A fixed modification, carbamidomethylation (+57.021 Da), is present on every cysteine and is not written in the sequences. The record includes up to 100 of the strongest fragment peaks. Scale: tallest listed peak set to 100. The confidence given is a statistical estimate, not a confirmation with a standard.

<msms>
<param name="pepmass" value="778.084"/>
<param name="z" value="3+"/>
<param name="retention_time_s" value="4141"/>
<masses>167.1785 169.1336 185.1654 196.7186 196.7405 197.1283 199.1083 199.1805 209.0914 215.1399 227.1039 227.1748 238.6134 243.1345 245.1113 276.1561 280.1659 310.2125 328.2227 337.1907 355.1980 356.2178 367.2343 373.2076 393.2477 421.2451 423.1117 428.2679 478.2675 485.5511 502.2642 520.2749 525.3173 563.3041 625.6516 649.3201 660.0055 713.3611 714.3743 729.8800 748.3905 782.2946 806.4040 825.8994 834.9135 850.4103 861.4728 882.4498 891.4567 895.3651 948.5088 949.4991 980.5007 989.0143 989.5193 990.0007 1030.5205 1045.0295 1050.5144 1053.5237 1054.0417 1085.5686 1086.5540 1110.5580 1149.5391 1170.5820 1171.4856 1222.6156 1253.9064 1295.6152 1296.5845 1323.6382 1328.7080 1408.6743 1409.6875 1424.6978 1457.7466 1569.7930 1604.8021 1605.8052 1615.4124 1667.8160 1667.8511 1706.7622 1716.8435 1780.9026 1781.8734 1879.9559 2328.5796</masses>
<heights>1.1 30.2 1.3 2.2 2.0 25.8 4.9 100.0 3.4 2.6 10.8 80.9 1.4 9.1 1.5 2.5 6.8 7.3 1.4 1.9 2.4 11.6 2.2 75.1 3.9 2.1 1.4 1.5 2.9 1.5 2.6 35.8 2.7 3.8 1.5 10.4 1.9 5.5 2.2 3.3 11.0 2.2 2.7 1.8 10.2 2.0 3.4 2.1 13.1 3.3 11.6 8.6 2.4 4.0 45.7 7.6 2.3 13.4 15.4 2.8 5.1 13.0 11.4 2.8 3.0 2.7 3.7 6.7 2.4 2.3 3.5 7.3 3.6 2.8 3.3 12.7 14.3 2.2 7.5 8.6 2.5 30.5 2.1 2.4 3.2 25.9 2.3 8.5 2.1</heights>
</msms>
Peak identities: {"276.1561": "y2", "373.2076": "y3", "520.2749": "y4", "649.3201": "y5", "748.3905": "y6", "861.4728": "y7", "948.5088": "y8", "1085.5686": "y9", "1222.6156": "y10", "1424.6978": "y12", "1667.8160": "y14", "1780.9026": "y15", "1879.9559": "y16", "989.0143": "y17++", "1053.5237": "y18++", "227.1748": "b2", "356.2178": "b3", "355.1980": "y3-H2O", "502.2642": "y4-H2O", "825.8994": "y14-NH3++", "882.4498": "y15-NH3++", "1045.0295": "y18-NH3++", "199.1805": "a2", "328.2227": "a3", "169.1336": "internal PV-CO", "197.1283": "internal PV", "199.1083": "internal EP-CO", "209.0914": "internal EP-H2O", "215.1399": "internal LE-CO", "227.1039": "internal EP", "243.1345": "internal LE", "310.2125": "internal PVL", "367.2343": "internal PVLG"}
Possible peptides: {"ILEPVLGWTTHHSIVEFPEK": 0.99}
Modifications: none
Formula: C110H166N26O30
Monoisotopic mass: 2331.2263 Da
Share of listed intensity explained: 68%
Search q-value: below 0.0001
From protein: Xylosidase/arabinosidase (SMACR_06817, A0A8S8ZLJ4)
Position in protein: 270-289
Measured neutral mass: 2331.230 Da
Residues whose order the peaks leave open: G7-W8, E19-K20

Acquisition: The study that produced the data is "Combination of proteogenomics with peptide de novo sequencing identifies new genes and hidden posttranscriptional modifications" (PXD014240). Sample from Sordaria macrospora. Conditions of this sample: strain: R19027 (wild type); genotype: wild type; genome: PRJNA391581; material: mycelium; time: 7 days; medium: BMM liquid medium; method: trypsin digestion, pH 8. Enzyme: trypsin.